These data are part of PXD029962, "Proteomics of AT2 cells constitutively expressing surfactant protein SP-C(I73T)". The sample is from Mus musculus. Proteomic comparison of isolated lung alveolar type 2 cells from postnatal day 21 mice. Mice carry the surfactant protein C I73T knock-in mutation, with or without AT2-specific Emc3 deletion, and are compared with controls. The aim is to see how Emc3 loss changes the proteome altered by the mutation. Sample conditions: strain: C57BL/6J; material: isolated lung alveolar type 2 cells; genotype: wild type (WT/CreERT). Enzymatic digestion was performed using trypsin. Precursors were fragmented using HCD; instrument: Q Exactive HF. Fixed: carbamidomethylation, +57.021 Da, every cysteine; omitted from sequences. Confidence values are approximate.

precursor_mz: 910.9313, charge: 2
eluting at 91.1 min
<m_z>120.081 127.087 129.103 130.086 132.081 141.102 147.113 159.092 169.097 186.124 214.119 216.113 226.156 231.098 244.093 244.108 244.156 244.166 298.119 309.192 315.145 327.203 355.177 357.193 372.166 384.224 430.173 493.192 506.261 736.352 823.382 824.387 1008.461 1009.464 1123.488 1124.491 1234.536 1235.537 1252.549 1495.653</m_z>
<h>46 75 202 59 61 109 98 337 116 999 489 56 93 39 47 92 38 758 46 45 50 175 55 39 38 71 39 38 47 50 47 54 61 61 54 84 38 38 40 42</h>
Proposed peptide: NVLGWQDANSTEFDPK
Reliability: almost certain, 99%
Runners-up: none
Modifications: none
Elemental formula: C80H117N21O28
Calculated monoisotopic mass: 1819.8377 Da
Mass error: +5.7 ppm
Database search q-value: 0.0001
Protein: CTP synthase 1 (Ctps1, P70698)
Organism: Mus musculus
Measured neutral mass: 1819.848 Da
Residues the ladder does not order: N1-V2, W5-Q6, A8-N9, T11-E12, F13-D14
Assigned peaks: {"120.08": "imm. F", "129.10": "y1-H2O+", "130.09": "y1-NH3+", "147.11": "y1+", "159.09": "imm. W", "186.12": "a2+", "214.12": "b2+", "216.11": "int(GW-CO)", "226.16": "y2-H2O+", "231.10": "int(TE)", "244.09": "int(QD)", "244.11": "int(GW)", "244.17": "y2+", "309.19": "b3-H2O+", "315.15": "int(WQ)", "327.20": "b3+", "357.19": "int(LGW)", "372.17": "int(GWQ)", "384.22": "b4+", "430.17": "int(WQD)", "493.19": "int(TEFD)", "506.26": "y4+", "736.35": "y6+", "823.38": "y7+", "1008.46": "y9+", "1009.46": "y9+ iso1", "1123.49": "y10+"}